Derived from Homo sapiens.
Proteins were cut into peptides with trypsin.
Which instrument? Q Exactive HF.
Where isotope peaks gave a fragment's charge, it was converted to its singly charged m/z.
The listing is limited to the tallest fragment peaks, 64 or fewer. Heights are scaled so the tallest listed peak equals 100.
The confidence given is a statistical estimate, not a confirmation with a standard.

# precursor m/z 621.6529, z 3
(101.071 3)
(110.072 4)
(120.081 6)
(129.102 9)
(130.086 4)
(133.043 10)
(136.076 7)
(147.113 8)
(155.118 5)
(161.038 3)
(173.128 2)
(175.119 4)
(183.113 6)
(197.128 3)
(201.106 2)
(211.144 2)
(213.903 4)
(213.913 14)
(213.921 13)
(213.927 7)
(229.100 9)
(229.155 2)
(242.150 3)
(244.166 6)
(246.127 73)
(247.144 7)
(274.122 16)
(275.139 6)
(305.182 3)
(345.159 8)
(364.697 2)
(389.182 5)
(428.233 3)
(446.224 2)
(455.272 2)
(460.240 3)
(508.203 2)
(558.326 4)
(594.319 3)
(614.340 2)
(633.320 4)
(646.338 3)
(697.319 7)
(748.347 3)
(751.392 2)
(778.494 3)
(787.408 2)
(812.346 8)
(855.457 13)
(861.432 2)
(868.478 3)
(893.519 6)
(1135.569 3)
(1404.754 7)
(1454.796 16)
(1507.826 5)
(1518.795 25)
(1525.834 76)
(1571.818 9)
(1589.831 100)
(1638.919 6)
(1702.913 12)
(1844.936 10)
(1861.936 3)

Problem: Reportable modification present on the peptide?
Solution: Reportable modification: yes; carbamidomethylation on C1 and oxidation on M14.

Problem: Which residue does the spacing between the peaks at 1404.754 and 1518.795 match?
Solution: The gap comes to 114.041. The residue that fits is asparagine (N), residue mass 114.043.

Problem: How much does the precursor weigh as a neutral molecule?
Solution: 1861.937 Da, which is the difference m/z − 1.00728 multiplied by 3.

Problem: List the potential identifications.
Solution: C[+57.0215]LANLRPLLDSGTM[+15.9949]GTK
Confidence: 99%

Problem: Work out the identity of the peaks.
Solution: y1+ (147.113), y3+ (305.182), y7+ (697.319), y8+ (812.346), y11+ (1135.569), y12++ (646.338), y13+ (1404.754), y14+ (1518.795), y15+ (1589.831), y16+ (1702.913), b2+ (274.122), b3+ (345.159), b6++ (364.697), y1-H2O+ (129.102), y1-NH3+ (130.086), y7-CH4SO+ (633.320), y8-CH4SO+ (748.347), y9-CH4SO+ (861.432), y12-CH4SO++ (614.340), y14-CH4SO+ (1454.796), y14-NH3++ (751.392), y15-CH4SO+ (1525.834), y15-H2O+ (1571.818), y16-CH4SO+ (1638.919), a1+ (133.043), a2+ (246.127), internal PL (211.144), internal ANLR (455.272)